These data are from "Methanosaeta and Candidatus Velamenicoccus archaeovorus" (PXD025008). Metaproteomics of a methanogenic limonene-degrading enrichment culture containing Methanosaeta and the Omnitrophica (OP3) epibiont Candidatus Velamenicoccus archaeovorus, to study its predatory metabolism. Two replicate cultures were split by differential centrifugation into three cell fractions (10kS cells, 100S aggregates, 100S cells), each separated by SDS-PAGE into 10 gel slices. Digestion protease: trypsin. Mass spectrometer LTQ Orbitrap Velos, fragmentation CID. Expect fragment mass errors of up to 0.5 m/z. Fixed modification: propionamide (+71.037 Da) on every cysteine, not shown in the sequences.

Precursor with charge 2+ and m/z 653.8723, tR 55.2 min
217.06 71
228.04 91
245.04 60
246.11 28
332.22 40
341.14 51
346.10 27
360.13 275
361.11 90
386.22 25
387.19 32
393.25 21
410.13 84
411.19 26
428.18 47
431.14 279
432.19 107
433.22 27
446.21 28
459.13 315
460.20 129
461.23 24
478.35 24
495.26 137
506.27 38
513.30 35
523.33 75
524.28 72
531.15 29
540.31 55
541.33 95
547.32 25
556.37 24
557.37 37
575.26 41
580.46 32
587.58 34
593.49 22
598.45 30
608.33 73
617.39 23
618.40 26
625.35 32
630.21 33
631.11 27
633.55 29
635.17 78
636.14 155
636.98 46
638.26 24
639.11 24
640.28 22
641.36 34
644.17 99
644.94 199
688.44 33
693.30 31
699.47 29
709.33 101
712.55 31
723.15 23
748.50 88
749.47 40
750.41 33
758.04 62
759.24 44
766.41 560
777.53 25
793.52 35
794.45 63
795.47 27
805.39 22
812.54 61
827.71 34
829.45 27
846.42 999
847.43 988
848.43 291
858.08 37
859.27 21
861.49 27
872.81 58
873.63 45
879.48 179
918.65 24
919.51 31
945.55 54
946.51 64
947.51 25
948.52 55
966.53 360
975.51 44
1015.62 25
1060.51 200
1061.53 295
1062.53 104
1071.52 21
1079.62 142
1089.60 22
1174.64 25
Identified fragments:
y3 332.22
y4 495.26
y5 608.33
y6 709.33
y7 766.41
y8 879.48
y9 966.53
y10 1079.62
b2 228.04
b3 341.14
b4 428.18
b5 541.33
b6 598.45
b7 699.47
b8 812.54
b9 975.51
b10 1089.60
y8-H2O 861.49
y9-H2O 948.52
b4-H2O 410.13
b5-H2O 523.33
b8-H2O 794.45
b10-H2O 1071.52
a5 513.30
y10-H2O or a10 1061.53
prec-H2O²⁺ 644.94
Best hit: LNISLGTLYNAK, probability 99%
Modified residues: none | Elemental formula: C59H99N15O18 | Monoisotopic mass: 1305.7293 Da | Mass error: +0.6 ppm | Explained intensity: 32% | Backbone bonds with an ion: 9 of 11 | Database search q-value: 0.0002 | Observed mass: 1305.730 Da | Order not fixed by the main ion series: L1-N2, A11-K12